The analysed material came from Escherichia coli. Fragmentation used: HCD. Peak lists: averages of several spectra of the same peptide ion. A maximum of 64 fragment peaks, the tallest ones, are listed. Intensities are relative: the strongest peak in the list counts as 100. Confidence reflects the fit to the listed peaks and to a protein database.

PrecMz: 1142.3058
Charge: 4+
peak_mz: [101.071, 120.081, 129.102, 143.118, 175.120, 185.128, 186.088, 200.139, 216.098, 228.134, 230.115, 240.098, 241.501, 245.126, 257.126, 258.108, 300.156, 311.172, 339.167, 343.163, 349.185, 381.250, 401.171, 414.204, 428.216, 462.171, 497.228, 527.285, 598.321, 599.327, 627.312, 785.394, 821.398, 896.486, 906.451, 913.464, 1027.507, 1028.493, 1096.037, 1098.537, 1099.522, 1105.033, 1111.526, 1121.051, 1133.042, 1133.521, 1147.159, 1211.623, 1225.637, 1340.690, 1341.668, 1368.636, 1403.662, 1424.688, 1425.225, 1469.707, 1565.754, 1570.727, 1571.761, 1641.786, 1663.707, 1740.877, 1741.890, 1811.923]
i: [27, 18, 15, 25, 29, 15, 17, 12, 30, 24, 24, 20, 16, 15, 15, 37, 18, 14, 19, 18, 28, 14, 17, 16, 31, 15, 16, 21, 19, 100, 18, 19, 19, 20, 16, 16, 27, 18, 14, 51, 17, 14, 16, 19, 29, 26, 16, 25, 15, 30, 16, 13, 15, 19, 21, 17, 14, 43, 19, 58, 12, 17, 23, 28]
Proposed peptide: GIEQVAQAVSQMDQVTQQNASLVEEAAVATEQLAN(+0.98)QADHLSSR, good
Mods: deamidation on N35
Chemical formula: C188H309N57O73S
Calculated monoisotopic mass: 4565.1940 Da
Intensity explained: 59%
From protein: Methyl-accepting chemotaxis protein IV (tap, P07018)
Residues: 465-507
Assignments: y1 175.12, y3 349.19, y5 599.33, y7 785.39, y8 913.46, y9 1028.49, y10 1099.52, y13 1469.71, y15 1641.79, y15 2+ 821.40, y16 1740.88, y17 1811.92, y17 2+ 906.45, b3 300.16, b4 428.22, b5 527.29, b6 598.32, b9 896.49, y2-NH3 245.13, y21-H2O 2+ 1111.53, a2 143.12, int LA 185.13, int NA 186.09, int QV-CO 200.14, int SQ 216.10, int QV 228.13, int TQ 230.12, int EQ-H2O 240.10, int QQ 257.13, int EQ 258.11, int DQV 343.16, int EEAA 401.17, int SQMD 462.17, imm Q 101.07, y16 13C 1741.89